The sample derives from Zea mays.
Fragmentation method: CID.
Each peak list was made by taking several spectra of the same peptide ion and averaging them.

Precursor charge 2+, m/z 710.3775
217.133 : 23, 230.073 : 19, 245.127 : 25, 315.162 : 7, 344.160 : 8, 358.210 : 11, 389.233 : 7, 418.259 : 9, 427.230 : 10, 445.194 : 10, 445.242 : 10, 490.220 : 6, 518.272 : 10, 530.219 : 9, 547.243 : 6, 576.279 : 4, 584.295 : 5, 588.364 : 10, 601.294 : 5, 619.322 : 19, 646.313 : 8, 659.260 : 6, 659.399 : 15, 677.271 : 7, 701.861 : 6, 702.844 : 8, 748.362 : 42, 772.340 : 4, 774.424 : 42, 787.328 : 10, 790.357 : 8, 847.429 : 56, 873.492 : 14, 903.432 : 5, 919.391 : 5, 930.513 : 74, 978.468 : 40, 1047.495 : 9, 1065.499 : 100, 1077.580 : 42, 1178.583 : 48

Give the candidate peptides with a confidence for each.
DNLFGVDAGLALSK - 99%

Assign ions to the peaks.
b2 230.073
a3 315.162
y4 418.259
b4 490.220
b5-NH3 530.219
b5 547.243
y6 588.364
b6 646.313
y7 659.399
parent-NH3^2 701.861
y8 774.424
y9 873.492
y10 930.513
y11 1077.580

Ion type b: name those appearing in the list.
b2, b4, b5 and b6.

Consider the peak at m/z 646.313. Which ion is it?
m/z 646.313 is identified as b6, representing the first 6 residues (DNLFGV), charge 1+.

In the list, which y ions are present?
y4, y6, y7, y8, y9, y10 and y11.